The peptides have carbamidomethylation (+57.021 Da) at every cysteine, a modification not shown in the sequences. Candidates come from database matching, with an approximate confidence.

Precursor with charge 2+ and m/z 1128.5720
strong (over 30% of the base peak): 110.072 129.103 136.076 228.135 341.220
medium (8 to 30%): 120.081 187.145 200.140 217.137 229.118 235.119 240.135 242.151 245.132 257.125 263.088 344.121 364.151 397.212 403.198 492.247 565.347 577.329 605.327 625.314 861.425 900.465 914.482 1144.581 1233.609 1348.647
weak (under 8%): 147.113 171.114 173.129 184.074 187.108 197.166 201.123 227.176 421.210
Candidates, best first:
* KYEAIQQQMLDKFASVIDE (probable)
Monoisotopic mass: 2255.1144 Da
Mass error: +6.7 ppm
Explained intensity: 26%
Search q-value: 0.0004
Source protein: V-type proton ATPase catalytic subunit A (vma-1, P11592)
Protein's organism: Neurospora crassa
Neutral mass: 2255.129 Da
Residues the ladder does not order: K1-E3, Q6-L10, K12-I17, D18-E19
Peak labels: 120.081: F immonium | 136.076: Y immonium | 263.088: y2 | 364.151: int. YEA | 403.198: b3-H2O | 421.210: b3 | 492.247: b4 | 605.327: b5 | 625.314: y11-H2O++ | 1233.609: b10 | 1348.647: b11

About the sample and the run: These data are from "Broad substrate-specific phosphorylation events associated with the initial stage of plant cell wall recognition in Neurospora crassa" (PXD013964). Taxonomy: Neurospora crassa. The enzyme used for digestion was trypsin. Measurements were performed with Q Exactive as the instrument.